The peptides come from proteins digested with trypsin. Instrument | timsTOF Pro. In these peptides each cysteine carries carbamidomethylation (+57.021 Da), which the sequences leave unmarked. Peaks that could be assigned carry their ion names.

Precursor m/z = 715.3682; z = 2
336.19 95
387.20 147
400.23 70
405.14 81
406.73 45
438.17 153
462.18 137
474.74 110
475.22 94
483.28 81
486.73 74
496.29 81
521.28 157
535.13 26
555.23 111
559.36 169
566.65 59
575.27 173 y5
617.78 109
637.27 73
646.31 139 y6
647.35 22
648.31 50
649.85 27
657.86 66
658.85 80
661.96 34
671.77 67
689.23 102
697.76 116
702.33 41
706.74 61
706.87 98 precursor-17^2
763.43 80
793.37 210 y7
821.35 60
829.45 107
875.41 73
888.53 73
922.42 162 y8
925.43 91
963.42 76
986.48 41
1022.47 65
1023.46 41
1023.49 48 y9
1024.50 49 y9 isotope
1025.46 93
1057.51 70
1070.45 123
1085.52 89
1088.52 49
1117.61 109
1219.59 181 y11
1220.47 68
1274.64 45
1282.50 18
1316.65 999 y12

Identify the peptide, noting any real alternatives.
1) LPPVTEFAAEEAR	almost certain, 99%

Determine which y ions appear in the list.
y5, y6, y7, y8, y9, y11 and y12.

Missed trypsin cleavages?
No site was missed.